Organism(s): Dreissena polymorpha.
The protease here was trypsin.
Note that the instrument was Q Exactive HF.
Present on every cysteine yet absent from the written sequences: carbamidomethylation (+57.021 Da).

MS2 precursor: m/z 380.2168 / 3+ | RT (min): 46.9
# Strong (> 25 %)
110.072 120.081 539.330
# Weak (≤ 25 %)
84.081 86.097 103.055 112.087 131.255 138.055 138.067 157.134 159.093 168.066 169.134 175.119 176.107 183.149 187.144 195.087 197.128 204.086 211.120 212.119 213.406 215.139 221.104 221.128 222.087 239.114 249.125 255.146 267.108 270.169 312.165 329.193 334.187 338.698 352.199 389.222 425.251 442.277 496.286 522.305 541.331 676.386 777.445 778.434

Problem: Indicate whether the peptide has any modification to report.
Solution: No, none.

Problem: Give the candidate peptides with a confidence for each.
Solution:
1. FTLTHPLGPR (99%)

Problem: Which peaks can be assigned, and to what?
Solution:
86.10 → imm. L/I
110.07 → imm. H
112.09 → imm. R-NH3
120.08 → imm. F
175.12 → y1
187.14 → internal-TL-CO
197.13 → internal-TL-H2O
211.12 → internal-TH-CO
215.14 → internal-TL
221.10 → internal-TH-H2O
221.13 → a2
239.11 → internal-TH
249.13 → b2
255.15 → y2-NH3
270.17 → y5++
312.17 → y3-NH3
329.19 → y3
334.19 → internal-LTH-H2O
338.70 → y6++
352.20 → internal-LTH
389.22 → y7++
425.25 → y4-NH3
442.28 → y4
496.29 → y9++
522.31 → y5-NH3
539.33 → y5
676.39 → y6

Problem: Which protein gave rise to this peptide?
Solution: Calx-beta domain-containing protein (DPMN_033043, A0A9D4M330), residues 456 to 465.